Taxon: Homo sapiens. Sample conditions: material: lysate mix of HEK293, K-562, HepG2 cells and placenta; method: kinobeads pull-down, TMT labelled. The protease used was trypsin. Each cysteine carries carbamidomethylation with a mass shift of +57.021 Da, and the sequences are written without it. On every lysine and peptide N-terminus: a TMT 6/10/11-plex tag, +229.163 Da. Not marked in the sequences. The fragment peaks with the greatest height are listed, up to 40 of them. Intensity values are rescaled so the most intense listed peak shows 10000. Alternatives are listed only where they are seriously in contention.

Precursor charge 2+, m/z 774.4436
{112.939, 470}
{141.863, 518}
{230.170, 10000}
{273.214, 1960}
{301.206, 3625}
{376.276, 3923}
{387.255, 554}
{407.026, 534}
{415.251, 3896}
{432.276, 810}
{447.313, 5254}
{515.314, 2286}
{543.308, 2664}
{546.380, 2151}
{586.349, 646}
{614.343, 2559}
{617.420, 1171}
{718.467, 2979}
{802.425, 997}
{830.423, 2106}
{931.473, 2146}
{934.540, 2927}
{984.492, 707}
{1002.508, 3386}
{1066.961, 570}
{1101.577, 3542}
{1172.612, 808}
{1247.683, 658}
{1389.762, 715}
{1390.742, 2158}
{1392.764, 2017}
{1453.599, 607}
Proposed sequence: ANQASETAVAK
Assignment confidence: 0.99
Competing matches: none close
Chemical formula: C60[13C]8H116N16[15N]2O22; Backbone bonds with an ion: 9 of 10; From protein: ATP-citrate synthase (ACLY, P53396); Residues: 765-775; Protein's organism: Homo sapiens; Cleavage: one end was not made by the enzyme
Ions assigned:
{112.939, 470} <unassigned>
{141.863, 518} <unassigned>
{230.170, 10000} <whole tag>
{273.214, 1960} <a1>
{301.206, 3625} <b1>
{376.276, 3923} <y1>
{387.255, 554} <a2>
{407.026, 534} <unassigned>
{415.251, 3896} <b2>
{432.276, 810} <unassigned>
{447.313, 5254} <y2>
{515.314, 2286} <a3>
{543.308, 2664} <b3>
{546.380, 2151} <y3>
{586.349, 646} <a4>
{614.343, 2559} <b4>
{617.420, 1171} <y4>
{718.467, 2979} <y5>
{802.425, 997} <a6>
{830.423, 2106} <b6>
{931.473, 2146} <b7>
{934.540, 2927} <y7>
{984.492, 707} <b8-18>
{1002.508, 3386} <b8>
{1066.961, 570} <unassigned>
{1101.577, 3542} <b9>
{1172.612, 808} <b10>
{1247.683, 658} <y10>
{1389.762, 715} <unassigned>
{1390.742, 2158} <unassigned>
{1392.764, 2017} <unassigned>
{1453.599, 607} <unassigned>